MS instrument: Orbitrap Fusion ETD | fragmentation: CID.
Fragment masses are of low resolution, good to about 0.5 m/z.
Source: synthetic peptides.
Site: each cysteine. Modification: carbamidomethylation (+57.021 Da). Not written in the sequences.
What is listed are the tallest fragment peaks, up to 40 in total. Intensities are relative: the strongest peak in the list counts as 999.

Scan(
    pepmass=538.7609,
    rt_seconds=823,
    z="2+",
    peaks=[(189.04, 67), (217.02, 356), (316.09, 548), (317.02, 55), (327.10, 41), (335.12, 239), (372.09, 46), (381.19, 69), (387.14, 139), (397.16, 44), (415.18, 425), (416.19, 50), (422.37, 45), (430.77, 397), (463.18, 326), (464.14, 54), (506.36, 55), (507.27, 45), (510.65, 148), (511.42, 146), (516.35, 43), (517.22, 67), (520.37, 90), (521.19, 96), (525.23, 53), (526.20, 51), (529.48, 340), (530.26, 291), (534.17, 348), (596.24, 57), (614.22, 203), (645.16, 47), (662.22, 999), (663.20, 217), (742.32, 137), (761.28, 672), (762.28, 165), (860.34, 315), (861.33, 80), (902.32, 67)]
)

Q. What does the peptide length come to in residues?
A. A total of 9 residues.

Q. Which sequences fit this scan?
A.
1. SEVVQAQCR	99%

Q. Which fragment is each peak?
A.
662.22: y5
761.28: y6
316.09: b3
415.18: b4
430.77: y7^2
217.02: b2
534.17: y4
529.48: p-18^2
463.18: y3
860.34: y7
335.12: y2
663.20: y5 13C
614.22: b6
762.28: y6 13C
387.14: a4
742.32: b7
861.33: y7 13C
381.19: y6^2
902.32: b8
517.22: y4-17
189.04: a2
596.24: b6-18
464.14: y3 13C
525.23: b5-18
416.19: b4 13C
645.16: y5-17
397.16: b4-18

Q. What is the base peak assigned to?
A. That peak, m/z 662.22, is y5: the last 5 residues (QAQCR), charge 1+.

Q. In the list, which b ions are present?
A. b2, b3, b4, b6, b7 and b8.

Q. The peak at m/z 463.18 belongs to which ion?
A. At m/z 463.18: y3, corresponding to the last 3 residues (QCR), charge 1+.

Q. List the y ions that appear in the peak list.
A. y2, y3, y4, y5, y6 and y7.